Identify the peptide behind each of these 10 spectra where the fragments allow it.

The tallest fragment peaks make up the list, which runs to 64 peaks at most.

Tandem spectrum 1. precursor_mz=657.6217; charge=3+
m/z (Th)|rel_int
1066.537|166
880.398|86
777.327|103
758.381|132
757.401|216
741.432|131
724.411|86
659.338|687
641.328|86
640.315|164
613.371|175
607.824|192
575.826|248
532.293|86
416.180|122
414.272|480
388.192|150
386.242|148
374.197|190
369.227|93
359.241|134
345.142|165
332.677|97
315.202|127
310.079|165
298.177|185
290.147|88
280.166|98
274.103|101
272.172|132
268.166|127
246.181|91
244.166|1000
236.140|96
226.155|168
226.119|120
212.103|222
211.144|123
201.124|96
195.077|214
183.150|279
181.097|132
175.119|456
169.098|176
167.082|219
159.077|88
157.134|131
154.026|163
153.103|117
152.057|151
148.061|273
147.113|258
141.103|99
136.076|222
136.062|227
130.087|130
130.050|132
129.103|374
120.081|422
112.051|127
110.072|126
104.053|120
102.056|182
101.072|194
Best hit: AGT[Phospho]PISMPS[Phospho]PMQAQPAVK
Certainty: moderate, 70%
Other contenders: AGTPIS[Phospho]MPS[Phospho]PMQAQPAVK [very weak, 20%]
The fragments leave the site open.
What each peak is (best match): a2 101.072 | Imm-M 104.053 | y1-H2O 129.103 | y1-NH3 130.087 | y1 147.113 | b3-H3PO4 212.103 | y2 246.181 | b3 310.079 | y4 414.272 | y6 613.371 | b7-H3PO4 640.315 | y7-NH3 724.411 | y7 741.432

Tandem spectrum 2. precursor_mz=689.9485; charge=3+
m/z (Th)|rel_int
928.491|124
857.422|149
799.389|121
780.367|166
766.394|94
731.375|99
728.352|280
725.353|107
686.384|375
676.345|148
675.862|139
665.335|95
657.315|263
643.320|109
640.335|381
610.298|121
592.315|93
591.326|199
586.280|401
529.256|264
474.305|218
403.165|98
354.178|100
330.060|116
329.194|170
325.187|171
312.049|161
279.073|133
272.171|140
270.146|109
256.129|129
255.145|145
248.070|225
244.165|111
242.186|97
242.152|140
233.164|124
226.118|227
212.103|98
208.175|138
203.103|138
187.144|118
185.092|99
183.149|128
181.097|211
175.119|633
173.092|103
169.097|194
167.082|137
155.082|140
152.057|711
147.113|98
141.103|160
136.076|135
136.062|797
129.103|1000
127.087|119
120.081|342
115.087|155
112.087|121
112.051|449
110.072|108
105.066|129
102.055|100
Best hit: SC[Carbamidomethyl]LTS[Phospho]SSIT[Phospho]ATAAAGPC[Carbamidomethyl]PR
Certainty: very weak, 15%
Other contenders: SC[Carbamidomethyl]LT[Phospho]SSSIT[Phospho]ATAAAGPC[Carbamidomethyl]PR [very weak, 10%]; SC[Carbamidomethyl]LTSS[Phospho]SIT[Phospho]ATAAAGPC[Carbamidomethyl]PR [very weak, 10%]; SC[Carbamidomethyl]LTSSS[Phospho]IT[Phospho]ATAAAGPC[Carbamidomethyl]PR [very weak, 5%]
The fragments leave the site open.
What each peak is (best match): Imm-R-NH3 112.087 | y1 175.119 | b2 248.070 | y2-NH3 255.145 | y2 272.171 | y4 529.256 | y5 586.280 | y6 657.315 | y7 728.352 | y8 799.389

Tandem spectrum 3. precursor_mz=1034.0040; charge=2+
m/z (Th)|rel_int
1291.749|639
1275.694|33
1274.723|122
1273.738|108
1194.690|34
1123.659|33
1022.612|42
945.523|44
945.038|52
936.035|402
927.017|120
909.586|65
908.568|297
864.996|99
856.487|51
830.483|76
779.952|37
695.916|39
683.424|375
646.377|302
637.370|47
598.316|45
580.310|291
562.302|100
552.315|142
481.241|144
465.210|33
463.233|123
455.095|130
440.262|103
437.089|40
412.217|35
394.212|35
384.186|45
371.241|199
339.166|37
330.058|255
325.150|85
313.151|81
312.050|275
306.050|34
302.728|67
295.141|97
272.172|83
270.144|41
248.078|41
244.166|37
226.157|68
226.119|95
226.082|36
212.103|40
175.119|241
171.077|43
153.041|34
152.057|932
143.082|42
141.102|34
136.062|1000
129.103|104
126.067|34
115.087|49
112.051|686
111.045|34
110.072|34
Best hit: AAS[Phospho]TVS[Phospho]VPATNPKPSKPVR
Certainty: strong, 90%
Other contenders: AAST[Phospho]VS[Phospho]VPATNPKPSKPVR [very weak, 10%]
The fragments leave the site open.
What each peak is (best match): a2 115.087 | b2 143.082 | y1 175.119 | b3-H3PO4 212.103 | internal PAT 270.144 | b4-H3PO4 313.151 | y3 371.241 | internal PATN 384.186 | b5-H3PO4 412.217 | internal PATNP 481.241 | y12-H2O++ 637.370 | y12++ 646.377 | y6 683.424 | y13++ 695.916 | y15-H3PO4++ 779.952 | y16-H3PO4++ 830.483 | y8 908.568 | y9 1022.612 | y10 1123.659 | y11 1194.690 | y12-H2O 1273.738 | y12-NH3 1274.723 | y12 1291.749

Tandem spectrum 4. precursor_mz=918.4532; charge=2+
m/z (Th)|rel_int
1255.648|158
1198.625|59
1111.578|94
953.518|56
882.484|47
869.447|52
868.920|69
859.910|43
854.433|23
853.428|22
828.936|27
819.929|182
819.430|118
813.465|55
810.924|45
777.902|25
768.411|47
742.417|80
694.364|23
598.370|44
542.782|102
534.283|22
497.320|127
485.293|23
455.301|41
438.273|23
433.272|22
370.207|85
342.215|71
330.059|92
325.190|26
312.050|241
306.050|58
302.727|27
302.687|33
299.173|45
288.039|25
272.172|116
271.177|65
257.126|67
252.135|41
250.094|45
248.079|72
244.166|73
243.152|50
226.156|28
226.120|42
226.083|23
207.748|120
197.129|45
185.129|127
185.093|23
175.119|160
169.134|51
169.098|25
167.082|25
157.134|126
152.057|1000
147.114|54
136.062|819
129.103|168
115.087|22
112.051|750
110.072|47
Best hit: ALAGGLGSGTAS[Phospho]AGSTPRPK
Certainty: strong, 95%
What each peak is: y1-H2O 129.103 | y1 147.114 | a2 157.134 | b2 185.129 | y2-H2O 226.156 | y2 244.166 | a5 342.215 | b5 370.207 | y4 497.320 | y5 598.370 | y7 742.417 | y8 813.465 | y9-H3PO4 882.484 | y10-H3PO4 953.518 | y12-H3PO4 1111.578 | y13-H3PO4 1198.625 | y14-H3PO4 1255.648

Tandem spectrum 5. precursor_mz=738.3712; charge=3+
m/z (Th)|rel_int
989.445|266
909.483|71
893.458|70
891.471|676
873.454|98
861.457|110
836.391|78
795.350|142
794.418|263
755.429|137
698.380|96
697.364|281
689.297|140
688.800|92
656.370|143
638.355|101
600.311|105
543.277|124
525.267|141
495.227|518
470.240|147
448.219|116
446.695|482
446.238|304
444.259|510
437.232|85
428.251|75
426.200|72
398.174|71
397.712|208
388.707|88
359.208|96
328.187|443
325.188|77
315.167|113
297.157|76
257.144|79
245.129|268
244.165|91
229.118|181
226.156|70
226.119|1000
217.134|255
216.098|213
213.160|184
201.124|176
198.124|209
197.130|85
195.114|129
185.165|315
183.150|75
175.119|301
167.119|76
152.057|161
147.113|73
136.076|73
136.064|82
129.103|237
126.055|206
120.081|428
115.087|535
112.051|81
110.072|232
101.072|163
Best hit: VLDLSQVPFPQPPPSS[Phospho]PTAR
Certainty: strong, 90%
Other contenders: VLDLSQVPFPQPPPS[Phospho]SPTAR [very weak, 10%]
The fragments leave the site open.
What each peak is (best match): Imm-Q 101.072 | Imm-F 120.081 | internal PP-CO 167.119 | y1 175.119 | a2 185.165 | internal PP 195.114 | internal VP 197.130 | internal PQ-CO 198.124 | internal LS 201.124 | b2 213.160 | internal SQ 216.098 | internal PF-CO 217.134 | internal PQ 226.119 | internal LD 229.118 | internal PF 245.129 | y5-H3PO4++ 257.144 | internal SQV-H2O 297.157 | internal SQV 315.167 | internal QVP 325.188 | b3 328.187 | y8-H3PO4++ 397.712 | y7++ 398.174 | internal LSQV 428.251 | y4 444.259 | y9-H3PO4++ 446.238 | internal PFPQ 470.240 | y9++ 495.227 | y6-H3PO4 600.311 | b6-H2O 638.355 | y7-H3PO4 697.364 | b7 755.429 | y8-H3PO4 794.418 | y9-H3PO4 891.471 | y9 989.445

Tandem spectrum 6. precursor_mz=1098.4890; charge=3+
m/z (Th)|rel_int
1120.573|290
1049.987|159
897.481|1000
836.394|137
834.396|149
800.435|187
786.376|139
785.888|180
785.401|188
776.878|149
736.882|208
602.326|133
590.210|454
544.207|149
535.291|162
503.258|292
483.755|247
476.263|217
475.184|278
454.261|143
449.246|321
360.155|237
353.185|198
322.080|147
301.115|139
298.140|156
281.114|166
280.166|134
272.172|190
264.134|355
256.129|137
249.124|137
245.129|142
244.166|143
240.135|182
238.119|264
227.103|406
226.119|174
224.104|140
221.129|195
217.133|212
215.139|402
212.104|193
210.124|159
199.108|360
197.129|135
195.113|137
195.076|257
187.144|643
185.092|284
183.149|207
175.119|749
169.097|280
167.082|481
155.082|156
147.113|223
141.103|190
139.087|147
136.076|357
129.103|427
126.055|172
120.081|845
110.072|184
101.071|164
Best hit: TLSS[Phospho]PFDDDIPSIASPPPGTPGS[Phospho]PPTVNVDR
Certainty: weak, 50%
Other contenders: TLS[Phospho]SPFDDDIPSIASPPPGTPGS[Phospho]PPTVNVDR [very weak, 15%]; TLSSPFDDDIPSIAS[Phospho]PPPGTPGS[Phospho]PPTVNVDR [very weak, 10%]; TLSSPFDDDIPS[Phospho]IASPPPGTPGS[Phospho]PPTVNVDR [very weak, 5%]
The fragments leave the site open.
What each peak is (best match): Imm-F 120.081 | y1 175.119 | a2 187.144 | y3++ 195.113 | b2-H2O 197.129 | b2 215.139 | internal ASP-H2O 238.119 | internal ASP 256.129 | internal PGS[Phospho] 322.080 | internal ASPP 353.185 | internal PFD 360.155 | y8++ 449.246 | internal PFDD 475.184 | y9-H3PO4++ 483.755 | y4 503.258 | internal PFDDD 590.210 | y5 602.326 | y15-H3PO4++ 736.882 | y16-H3PO4++ 785.401 | y7 800.435 | y16++ 834.396 | y8 897.481 | y11-H3PO4 1120.573

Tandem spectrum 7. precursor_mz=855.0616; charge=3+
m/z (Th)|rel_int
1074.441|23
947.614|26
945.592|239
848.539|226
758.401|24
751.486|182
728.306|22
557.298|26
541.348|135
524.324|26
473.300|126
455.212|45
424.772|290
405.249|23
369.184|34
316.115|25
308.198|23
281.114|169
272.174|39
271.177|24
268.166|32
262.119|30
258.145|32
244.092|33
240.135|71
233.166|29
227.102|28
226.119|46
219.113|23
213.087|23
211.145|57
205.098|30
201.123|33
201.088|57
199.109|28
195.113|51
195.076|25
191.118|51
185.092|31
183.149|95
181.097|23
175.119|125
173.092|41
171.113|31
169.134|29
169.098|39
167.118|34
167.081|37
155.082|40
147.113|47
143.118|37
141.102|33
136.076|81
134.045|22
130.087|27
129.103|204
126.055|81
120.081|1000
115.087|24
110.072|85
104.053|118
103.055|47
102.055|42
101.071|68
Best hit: AFQDEALSDDLS[Phospho]DMPPPLPGLVR
Certainty: weak, 50%
Other contenders: AFQDEALS[Phospho]DDLSDMPPPLPGLVR [very weak, 35%]
The fragments leave the site open.
What each peak is (best match): Imm-Q 101.071 | Imm-E 102.055 | Imm-M 104.053 | Imm-F 120.081 | internal GL-CO 143.118 | internal PG 155.082 | internal PP-CO 167.118 | internal GL 171.113 | internal EA-CO 173.092 | y1 175.119 | internal PL-CO 183.149 | a2 191.118 | internal PP 195.113 | internal EA 201.088 | internal LS 201.123 | internal PL 211.145 | b2 219.113 | internal QD 244.092 | internal LPG 268.166 | y5++ 271.177 | internal PPL 308.198 | internal DEA 316.115 | internal PPPL 405.249 | y8++ 424.772 | y9++ 473.300 | y5-NH3 524.324 | y5 541.348 | y7 751.486 | y8 848.539 | y9 945.592 | b10-H2O 1074.441

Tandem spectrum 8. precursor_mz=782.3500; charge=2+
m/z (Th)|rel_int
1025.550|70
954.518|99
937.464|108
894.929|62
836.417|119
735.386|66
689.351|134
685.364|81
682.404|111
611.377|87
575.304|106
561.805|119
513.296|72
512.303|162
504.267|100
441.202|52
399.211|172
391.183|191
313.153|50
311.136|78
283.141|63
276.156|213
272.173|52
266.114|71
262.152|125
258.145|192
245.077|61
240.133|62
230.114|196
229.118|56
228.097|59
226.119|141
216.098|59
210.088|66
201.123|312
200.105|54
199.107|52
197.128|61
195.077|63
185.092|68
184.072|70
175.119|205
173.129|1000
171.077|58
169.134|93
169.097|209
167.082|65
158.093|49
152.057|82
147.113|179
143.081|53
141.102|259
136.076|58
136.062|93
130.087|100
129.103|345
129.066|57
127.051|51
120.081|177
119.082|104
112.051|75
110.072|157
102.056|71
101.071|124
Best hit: SITS[Phospho]GTTFNALDEK
Certainty: weak, 60%
Other contenders: SIT[Phospho]SGTTFNALDEK [very weak, 25%]; SITSGT[Phospho]TFNALDEK [very weak, 10%]
The fragments leave the site open.
What each peak is (best match): Imm-E 102.056 | Imm-F 120.081 | y1-H2O 129.103 | y1-NH3 130.087 | y1 147.113 | a2 173.129 | b2 201.123 | y2-H2O 258.145 | y2 276.156 | y3 391.183 | y4 504.267 | y5 575.304 | y6 689.351 | y7 836.417 | y8 937.464

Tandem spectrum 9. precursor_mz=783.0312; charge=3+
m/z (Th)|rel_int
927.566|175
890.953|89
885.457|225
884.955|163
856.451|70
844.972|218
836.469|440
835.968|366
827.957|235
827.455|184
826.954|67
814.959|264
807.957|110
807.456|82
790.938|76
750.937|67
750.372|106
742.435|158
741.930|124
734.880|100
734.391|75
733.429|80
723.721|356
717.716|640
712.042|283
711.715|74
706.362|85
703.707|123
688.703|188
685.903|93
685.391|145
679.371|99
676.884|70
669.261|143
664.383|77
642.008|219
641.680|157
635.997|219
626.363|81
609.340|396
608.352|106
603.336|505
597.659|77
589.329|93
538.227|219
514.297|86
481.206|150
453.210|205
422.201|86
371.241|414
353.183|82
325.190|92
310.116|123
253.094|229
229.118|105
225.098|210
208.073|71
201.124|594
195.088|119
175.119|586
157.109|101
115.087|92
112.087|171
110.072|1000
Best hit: DIDHGMIS[Phospho]VRPPS[Phospho]RPASPVR
Certainty: weak, 40%
Other contenders: DIDHGMISVRPPS[Phospho]RPAS[Phospho]PVR [very weak, 25%]; DIDHGMIS[Phospho]VRPPSRPAS[Phospho]PVR [very weak, 20%]
The fragments leave the site open.
What each peak is (best match): Imm-H 110.072 | Imm-R-NH3 112.087 | y1-H2O 157.109 | y1 175.119 | a2 201.124 | b2 229.118 | internal DHG 310.116 | internal PASP 353.183 | y3 371.241 | a4 453.210 | b4 481.206 | b5 538.227 | y6-H2O 608.352 | y6-NH3 609.340 | y6 626.363 | b6 669.261 | y13-H3PO4++ 734.391 | p-H3PO4+++ 750.372 | y15-H3PO4++ 856.451 | y16-H3PO4++ 884.955 | y16-H3PO4++ M+1 885.457

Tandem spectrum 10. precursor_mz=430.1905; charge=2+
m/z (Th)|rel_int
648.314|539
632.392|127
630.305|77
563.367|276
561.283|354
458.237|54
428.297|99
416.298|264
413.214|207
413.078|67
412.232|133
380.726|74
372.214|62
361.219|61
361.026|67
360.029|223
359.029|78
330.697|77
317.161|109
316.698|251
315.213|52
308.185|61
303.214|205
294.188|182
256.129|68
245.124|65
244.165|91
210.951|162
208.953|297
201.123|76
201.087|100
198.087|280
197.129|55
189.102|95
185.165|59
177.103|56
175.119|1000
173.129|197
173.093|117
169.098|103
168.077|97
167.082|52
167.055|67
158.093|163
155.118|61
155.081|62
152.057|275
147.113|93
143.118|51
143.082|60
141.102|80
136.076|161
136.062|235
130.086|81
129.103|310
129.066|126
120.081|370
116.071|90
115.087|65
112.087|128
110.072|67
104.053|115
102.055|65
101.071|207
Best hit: LSMS[Phospho]SVR
Certainty: strong, 90%
What each peak is: Imm-M 104.053 | Imm-R-NH3 112.087 | y1-NH3 158.093 | a2 173.129 | y1 175.119 | b2 201.123 | y3 361.219 | y5-H3PO4 561.283 | y6-H3PO4 648.314

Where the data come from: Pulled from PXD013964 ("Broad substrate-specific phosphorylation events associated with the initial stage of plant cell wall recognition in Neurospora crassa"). Organism of origin: Neurospora crassa. For digestion, trypsin was used. The instrument used was Q Exactive.